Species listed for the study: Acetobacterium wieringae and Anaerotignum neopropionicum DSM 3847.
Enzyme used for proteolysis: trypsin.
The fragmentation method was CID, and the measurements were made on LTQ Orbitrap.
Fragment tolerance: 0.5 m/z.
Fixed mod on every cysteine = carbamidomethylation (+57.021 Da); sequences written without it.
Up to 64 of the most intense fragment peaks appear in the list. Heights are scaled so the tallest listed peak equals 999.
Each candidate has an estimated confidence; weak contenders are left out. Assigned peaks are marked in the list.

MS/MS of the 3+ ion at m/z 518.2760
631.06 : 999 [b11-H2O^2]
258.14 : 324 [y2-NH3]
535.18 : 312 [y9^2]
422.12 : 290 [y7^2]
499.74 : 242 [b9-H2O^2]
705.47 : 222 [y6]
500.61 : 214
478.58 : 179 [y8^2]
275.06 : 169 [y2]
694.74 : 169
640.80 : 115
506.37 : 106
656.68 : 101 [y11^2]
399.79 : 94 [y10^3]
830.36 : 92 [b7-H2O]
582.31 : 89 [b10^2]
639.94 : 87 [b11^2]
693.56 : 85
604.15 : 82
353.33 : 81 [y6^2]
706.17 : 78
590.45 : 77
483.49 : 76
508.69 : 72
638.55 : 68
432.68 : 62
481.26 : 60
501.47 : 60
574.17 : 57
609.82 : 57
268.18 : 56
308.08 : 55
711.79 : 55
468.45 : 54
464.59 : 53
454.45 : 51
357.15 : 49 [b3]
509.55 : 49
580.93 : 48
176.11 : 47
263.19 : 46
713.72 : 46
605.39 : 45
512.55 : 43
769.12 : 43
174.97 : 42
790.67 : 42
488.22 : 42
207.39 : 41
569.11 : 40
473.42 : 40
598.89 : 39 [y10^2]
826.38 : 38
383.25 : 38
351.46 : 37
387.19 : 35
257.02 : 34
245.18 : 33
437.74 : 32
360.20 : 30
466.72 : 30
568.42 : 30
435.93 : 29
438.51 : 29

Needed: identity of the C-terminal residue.
Lysine, i.e. K.

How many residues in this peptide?
Its length is 13 residues.

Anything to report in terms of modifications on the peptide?
Modifications to report: none.

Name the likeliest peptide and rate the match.
* QLDQILHPAFDQK - 99%

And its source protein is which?
Pyruvate, phosphate dikinase (ppdK, A0A136WJ78, Anaerotignum neopropionicum), residues 372 to 384.

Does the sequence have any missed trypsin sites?
Count: 0.

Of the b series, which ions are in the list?
b3, b10 and b11.

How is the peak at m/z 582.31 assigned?
The signal at m/z 582.31 corresponds to b10^2, namely the first 10 residues (QLDQILHPAF), charge 2+.